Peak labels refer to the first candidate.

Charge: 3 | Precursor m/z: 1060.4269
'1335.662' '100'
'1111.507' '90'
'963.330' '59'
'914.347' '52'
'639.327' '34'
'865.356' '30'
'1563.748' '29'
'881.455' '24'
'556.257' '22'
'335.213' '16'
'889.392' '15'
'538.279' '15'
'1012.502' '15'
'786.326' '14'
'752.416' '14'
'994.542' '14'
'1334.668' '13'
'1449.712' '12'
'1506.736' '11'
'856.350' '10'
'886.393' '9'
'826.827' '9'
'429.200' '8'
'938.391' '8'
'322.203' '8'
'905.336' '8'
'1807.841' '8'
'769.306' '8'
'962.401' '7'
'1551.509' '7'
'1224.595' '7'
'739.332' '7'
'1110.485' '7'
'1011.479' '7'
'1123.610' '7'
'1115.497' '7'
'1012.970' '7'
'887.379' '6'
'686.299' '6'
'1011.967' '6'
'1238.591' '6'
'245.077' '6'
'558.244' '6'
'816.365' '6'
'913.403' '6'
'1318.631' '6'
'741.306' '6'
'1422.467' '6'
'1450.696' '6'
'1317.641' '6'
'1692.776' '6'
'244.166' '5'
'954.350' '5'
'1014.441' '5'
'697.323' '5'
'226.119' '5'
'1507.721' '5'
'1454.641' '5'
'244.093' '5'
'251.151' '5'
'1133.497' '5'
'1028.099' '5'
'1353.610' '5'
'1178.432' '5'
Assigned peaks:
251.151,b2
556.257,y9 2+
739.332,y6
886.393,y7
1014.441,y8
1111.507,y9
1224.595,y10
1353.610,y11
1422.467,b12
1551.509,b13
Peptide call: HLGS[+79.9663]EDDETNDEESSTEIPQFSSC[+57.0215]SHR[+6.0201]
Confidence: 0.75
Could also be: HLGSEDDET[+79.9663]NDEESSTEIPQFSSC[+57.0215]SHR[+6.0201], probability 0.10
Taxon: Homo sapiens

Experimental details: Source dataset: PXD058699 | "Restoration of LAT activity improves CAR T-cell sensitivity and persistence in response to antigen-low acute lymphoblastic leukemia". The analysed material came from Homo sapiens. Sample conditions: strain: Jurkat (CD22BBz CAR clone) co-incubated with NALM6; material: cells; time: 15 min co-incubation; extract: phosphopeptides (TiO2 and Fe-NTA enrichment); fraction: high pH fraction 6. The digest was prepared with trypsin. MS2 spectra: HCD, acquired on Q Exactive HF-X.